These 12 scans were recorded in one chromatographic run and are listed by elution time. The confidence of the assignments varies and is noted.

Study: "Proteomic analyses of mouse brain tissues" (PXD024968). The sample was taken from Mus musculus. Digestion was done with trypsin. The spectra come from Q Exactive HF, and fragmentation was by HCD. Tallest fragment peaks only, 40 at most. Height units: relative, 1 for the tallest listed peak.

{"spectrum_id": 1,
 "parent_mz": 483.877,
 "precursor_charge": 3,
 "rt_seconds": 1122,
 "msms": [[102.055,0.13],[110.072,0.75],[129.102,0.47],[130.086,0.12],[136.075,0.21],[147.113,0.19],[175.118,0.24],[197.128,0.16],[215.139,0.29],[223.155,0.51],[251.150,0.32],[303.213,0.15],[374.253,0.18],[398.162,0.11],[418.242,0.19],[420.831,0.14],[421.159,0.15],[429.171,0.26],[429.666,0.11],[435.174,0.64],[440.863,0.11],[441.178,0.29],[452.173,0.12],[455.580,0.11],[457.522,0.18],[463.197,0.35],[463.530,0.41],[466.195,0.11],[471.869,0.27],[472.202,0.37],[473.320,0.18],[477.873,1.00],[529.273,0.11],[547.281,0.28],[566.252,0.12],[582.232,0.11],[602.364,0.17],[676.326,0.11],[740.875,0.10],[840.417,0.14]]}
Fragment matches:
  102.055 a_1
  129.102 y_1-H2O
  130.086 y_1-NH3
  136.075 imm(Y)
  147.113 y_1
  215.139 a_2
  303.213 y_2
  418.242 y_3
  440.863 y_10^3
  463.197 y_7-H2O^2
  472.202 y_7^2
  477.873 p-H2O^3
  529.273 y_4-H2O
  547.281 y_4
Best hit: ELTYQTEEDRK, carrying a calcium ion in place of two protons (+37.947 Da) at an undetermined site (prob. 90%)

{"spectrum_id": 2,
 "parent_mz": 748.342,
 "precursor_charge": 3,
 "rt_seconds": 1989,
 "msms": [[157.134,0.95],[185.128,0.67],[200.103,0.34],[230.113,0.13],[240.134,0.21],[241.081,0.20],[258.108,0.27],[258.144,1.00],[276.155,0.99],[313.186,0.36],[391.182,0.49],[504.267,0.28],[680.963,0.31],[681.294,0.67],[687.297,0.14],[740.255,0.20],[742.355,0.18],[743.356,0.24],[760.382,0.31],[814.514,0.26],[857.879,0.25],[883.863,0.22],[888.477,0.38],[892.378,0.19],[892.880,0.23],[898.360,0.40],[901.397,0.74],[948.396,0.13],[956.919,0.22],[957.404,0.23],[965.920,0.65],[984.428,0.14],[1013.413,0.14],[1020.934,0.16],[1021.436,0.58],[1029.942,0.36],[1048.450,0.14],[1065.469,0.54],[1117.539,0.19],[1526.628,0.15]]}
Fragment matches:
  157.134 a_2
  185.128 b_2
  200.103 AQ internal
  230.113 QE-CO internal
  258.108 QE internal
  258.144 y_2-H2O
  276.155 y_2
  313.186 b_3
  391.182 y_3
  504.267 y_4
  743.356 y_6-NH3
  760.382 y_6
  857.879 y_14^2
  888.477 y_7
  892.880 y_15-NH3^2
  901.397 y_15^2
  956.919 y_16-H2O^2
  957.404 y_16-NH3^2
  965.920 y_16^2
  984.428 b_17^2
  1020.934 y_17-H2O^2
  1021.436 y_17-NH3^2
  1029.942 y_17^2
  1065.469 y_18^2
  1117.539 y_9
Best hit: LAQESTMDVENDKQQLDEK, carrying a sodium ion in place of a proton (+21.982 Da) at an undetermined site (prob. 90%)

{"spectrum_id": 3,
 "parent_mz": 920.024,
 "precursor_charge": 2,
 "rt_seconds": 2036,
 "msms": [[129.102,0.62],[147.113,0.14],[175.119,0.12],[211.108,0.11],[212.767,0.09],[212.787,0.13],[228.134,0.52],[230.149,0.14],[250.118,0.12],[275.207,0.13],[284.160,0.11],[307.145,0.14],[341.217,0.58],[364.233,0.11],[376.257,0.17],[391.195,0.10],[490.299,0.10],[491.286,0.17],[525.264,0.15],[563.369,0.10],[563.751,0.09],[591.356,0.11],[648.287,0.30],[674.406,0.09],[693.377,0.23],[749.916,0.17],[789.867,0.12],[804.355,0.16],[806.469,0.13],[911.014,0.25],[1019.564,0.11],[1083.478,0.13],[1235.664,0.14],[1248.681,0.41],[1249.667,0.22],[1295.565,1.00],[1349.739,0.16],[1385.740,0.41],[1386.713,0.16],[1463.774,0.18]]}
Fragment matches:
  129.102 y_1-H2O
  147.113 y_1
  211.108 b_2-NH3
  228.134 b_2
  230.149 TK internal
  275.207 y_2
  341.217 b_3
  364.233 LLH internal
  376.257 y_3
  491.286 y_4
  563.369 a_5
  591.356 b_5
  674.406 b_6-H2O
  693.377 y_12^2
  749.916 y_13^2
  806.469 y_14^2
  911.014 p-H2O^2
  1019.564 y_9
  1235.664 b_11
  1248.681 y_11
  1385.740 y_12
  1463.774 b_13
Best hit: VQLLHTQNTSLIN[+0.9840]TKK (prob. 75%); else VQLLHTQN[+0.9840]TSLINTKK (prob. 15%)
The site of the modification is ambiguous.

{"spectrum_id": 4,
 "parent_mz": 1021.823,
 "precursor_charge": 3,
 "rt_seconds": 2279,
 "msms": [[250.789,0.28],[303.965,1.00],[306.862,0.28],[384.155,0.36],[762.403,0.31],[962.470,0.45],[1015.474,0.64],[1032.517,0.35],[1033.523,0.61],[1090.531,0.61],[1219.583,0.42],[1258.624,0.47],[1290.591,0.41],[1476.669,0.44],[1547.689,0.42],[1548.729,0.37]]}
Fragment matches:
  762.403 y_7
  962.470 y_9
  1015.474 y_21^2
  1032.517 b_10
  1033.523 y_10
  1090.531 y_11
  1219.583 y_12
  1476.669 y_15
  1547.689 y_16
Best hit: VTKSEEASSLPNGDVAGEAEGAAEGTEKAEK isolated at M+2 (prob. 90%)
PTMs: none
Order not shown by the fragments: V1-L10, P11-V15, G17-A19, A23-E24, G25-K31

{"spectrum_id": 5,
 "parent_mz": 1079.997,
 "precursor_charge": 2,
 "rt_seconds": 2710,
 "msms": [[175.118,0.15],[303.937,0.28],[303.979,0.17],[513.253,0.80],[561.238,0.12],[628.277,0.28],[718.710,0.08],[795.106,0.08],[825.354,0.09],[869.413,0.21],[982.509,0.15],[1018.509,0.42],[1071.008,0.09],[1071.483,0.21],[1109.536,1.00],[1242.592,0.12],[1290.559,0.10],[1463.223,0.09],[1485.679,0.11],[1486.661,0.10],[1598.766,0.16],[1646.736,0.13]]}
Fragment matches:
  175.118 y_1
  513.253 y_4
  561.238 b_5
  628.277 y_5
  869.413 y_7
  982.509 y_8
  1071.008 p-H2O^2
  1071.483 p-NH3^2
  1242.592 y_10
  1290.559 b_11
  1485.679 y_12
  1598.766 y_13
  1646.736 b_14
Best hit: KMEGDLNEMEIQLN[+0.9840]HSNR (prob. 85%)
PTMs: deamidation on N14
Order not shown by the fragments: K1-D5, N7-E8, M9-E10, Q12-L13, H15-N17

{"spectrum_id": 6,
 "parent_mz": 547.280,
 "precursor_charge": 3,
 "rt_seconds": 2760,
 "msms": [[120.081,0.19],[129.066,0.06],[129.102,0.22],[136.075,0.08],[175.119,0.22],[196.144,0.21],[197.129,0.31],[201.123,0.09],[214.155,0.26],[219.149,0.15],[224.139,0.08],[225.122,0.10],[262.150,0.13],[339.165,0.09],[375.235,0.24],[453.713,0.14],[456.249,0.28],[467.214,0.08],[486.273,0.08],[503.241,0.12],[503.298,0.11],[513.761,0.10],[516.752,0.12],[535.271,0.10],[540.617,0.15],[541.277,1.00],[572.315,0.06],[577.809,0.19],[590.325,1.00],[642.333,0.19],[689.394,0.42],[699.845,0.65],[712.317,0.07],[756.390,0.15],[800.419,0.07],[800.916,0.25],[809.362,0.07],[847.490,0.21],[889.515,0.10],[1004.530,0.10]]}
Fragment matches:
  175.119 y_1
  201.123 SL internal
  214.155 a_2
  224.139 b_2-H2O
  225.122 b_2-NH3
  262.150 y_2
  339.165 b_3-H2O
  375.235 y_3
  467.214 b_8-H2O^2
  486.273 y_4-NH3
  503.298 y_4
  516.752 b_9-H2O^2
  541.277 p-H2O^3
  572.315 y_5-H2O
  590.325 y_5
  642.333 y_11^2
  689.394 y_6
  699.845 y_12^2
  756.390 y_13^2
  889.515 y_8
  1004.530 y_9
Best hit: QLDEKDSLVSQLSR, carrying a sodium ion in place of a proton (+21.982 Da) at an undetermined site (prob. 90%)

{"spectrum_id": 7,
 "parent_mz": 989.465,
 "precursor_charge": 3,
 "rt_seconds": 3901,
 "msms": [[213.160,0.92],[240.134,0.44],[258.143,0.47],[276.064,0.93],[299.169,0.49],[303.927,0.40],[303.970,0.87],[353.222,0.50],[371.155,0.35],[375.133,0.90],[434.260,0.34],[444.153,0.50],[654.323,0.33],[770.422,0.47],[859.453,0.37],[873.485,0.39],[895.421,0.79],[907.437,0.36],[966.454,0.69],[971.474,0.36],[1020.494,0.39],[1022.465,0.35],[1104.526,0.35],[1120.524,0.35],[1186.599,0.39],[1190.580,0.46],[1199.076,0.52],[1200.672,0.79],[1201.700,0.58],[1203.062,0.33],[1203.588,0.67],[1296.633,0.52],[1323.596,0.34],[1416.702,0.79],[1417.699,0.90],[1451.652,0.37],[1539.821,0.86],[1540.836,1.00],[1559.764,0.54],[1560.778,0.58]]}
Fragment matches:
  258.143 y_2-H2O
  276.064 b_2
  375.133 b_3
  444.153 b_4-H2O
  770.422 y_14^2
  1203.062 y_21^2
  1539.821 y_14
  1540.836 y_14 M+1
Best hit: C[+57.0215]DVSVGEWTMC[+57.0215]TPPTGINKTNLEVEK isolated at M+1 (prob. 60%)

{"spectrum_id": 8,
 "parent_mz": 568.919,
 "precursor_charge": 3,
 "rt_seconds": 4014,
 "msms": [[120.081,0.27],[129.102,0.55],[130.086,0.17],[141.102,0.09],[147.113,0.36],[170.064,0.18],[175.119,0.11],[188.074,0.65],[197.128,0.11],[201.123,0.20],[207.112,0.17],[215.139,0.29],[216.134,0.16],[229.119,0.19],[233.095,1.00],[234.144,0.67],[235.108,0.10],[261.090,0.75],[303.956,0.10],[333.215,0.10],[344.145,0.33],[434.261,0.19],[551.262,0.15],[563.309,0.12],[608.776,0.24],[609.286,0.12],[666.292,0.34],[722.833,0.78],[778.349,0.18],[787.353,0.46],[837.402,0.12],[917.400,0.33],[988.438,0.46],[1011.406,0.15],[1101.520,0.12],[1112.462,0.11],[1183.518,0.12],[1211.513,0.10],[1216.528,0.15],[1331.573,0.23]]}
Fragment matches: no assignments
Best hit: none found

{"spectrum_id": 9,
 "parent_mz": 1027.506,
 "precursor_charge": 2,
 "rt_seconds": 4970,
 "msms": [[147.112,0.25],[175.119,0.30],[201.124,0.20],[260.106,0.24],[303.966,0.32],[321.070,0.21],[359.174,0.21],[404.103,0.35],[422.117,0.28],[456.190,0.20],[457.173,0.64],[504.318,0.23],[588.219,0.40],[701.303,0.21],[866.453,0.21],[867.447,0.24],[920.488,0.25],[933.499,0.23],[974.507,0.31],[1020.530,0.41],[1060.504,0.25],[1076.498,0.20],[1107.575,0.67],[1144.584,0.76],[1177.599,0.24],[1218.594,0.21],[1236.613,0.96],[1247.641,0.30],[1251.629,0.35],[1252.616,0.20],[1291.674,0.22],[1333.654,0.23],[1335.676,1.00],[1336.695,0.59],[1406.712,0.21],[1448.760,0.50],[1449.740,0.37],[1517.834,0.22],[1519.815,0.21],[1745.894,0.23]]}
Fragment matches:
  147.112 y_1
  260.106 b_2
  359.174 b_3
  456.190 b_4-H2O
  457.173 b_4-NH3
  504.318 y_4
  588.219 b_5-NH3
  701.303 b_6-NH3
  933.499 y_8
  1020.530 y_9
  1107.575 y_10
  1218.594 y_11-H2O
  1236.613 y_11
  1335.676 y_12
  1448.760 y_13
Best hit: QMVDMLVESSSNVEMILK isolated at M+1 (prob. 99%)
PTMs: none
Order not shown by the fragments: Q1-M2, D4-M5, S11-E14, M15-L17

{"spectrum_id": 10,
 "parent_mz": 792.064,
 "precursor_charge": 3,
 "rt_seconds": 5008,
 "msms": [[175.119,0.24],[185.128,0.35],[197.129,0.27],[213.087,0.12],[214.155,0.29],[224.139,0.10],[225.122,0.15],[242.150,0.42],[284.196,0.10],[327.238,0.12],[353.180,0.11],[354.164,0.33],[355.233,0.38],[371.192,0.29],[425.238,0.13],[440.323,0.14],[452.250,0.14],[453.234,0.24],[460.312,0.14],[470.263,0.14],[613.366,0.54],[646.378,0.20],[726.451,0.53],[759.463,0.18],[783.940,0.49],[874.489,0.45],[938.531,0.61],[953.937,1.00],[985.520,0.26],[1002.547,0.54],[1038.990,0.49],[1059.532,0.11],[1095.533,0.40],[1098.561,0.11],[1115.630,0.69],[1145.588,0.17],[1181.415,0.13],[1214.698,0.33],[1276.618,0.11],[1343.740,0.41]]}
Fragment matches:
  175.119 y_1
  185.128 b_2
  197.129 PV internal
  213.087 PD internal
  284.196 ILG internal
  327.238 a_4
  355.233 b_4
  425.238 DIPV internal
  613.366 y_5
  726.451 y_6
  938.531 y_8
  953.937 y_16^2
  1038.990 y_18^2
  1095.533 y_19^2
  1098.561 y_9
  1145.588 b_11
  1276.618 b_12
Best hit: AILGLPNSVEEMC[+57.0215]PDIPVLER + a sodium ion in place of a proton (+21.982 Da) (site open) (prob. 90%)

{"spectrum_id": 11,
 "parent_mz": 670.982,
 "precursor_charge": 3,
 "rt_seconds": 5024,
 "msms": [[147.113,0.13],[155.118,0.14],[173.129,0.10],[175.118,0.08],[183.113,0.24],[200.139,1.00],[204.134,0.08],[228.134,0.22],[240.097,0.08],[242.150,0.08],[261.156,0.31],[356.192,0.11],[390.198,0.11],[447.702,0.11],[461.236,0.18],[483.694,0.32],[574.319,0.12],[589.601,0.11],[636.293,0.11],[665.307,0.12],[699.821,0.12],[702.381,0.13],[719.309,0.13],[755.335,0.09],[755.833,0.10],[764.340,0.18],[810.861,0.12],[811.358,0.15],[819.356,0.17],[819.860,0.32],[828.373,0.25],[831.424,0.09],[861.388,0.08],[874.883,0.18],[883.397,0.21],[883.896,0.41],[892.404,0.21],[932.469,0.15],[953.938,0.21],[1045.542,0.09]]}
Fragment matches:
  147.113 y_1
  200.139 a_2
  204.134 y_2
  228.134 b_2
  242.150 LQ internal
  261.156 y_3
  356.192 b_3
  390.198 y_4
  461.236 y_5
  574.319 y_6
  665.307 p-NH3^3
  702.381 y_7
  755.335 y_14-H2O^2
  755.833 y_14-NH3^2
  819.860 y_15-NH3^2
  828.373 y_15^2
  831.424 y_8
  883.397 y_16-H2O^2
  883.896 y_16-NH3^2
  892.404 y_16^2
  932.469 y_9
Best hit: NLQQEISDLTEQIAEGGK + a calcium ion in place of two protons (+37.947 Da) (site open) (prob. 90%)

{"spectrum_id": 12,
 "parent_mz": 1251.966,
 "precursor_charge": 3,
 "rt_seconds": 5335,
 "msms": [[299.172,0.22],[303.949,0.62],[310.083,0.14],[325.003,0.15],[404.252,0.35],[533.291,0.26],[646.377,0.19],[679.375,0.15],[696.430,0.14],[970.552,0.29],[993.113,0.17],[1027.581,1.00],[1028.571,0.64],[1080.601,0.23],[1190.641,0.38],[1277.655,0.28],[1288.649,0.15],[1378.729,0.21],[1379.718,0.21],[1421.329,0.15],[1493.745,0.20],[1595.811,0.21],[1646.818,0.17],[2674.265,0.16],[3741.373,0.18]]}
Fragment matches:
  299.172 b_3
  404.252 y_4
  533.291 y_5
  646.377 y_6
  679.375 b_7-H2O
  970.552 y_9
  1027.581 y_10
  1190.641 y_11
  1277.655 y_12
  1378.729 y_13
  1379.718 b_14-H2O
  1493.745 y_14
Best hit: LNALN[+0.9840]GLLEGSNSLSC[+57.0215]VSSELTDTSYGPNLLEGLSK (prob. 50%); else LNALNGLLEGSNSLSC[+57.0215]VSSELTDTSYGPNLLEGLSK isolated at M+1 (prob. 35%); else LNALNGLLEGSN[+0.9840]SLSC[+57.0215]VSSELTDTSYGPNLLEGLSK (prob. 5%)
The extra dalton could be deamidation or an isotope peak.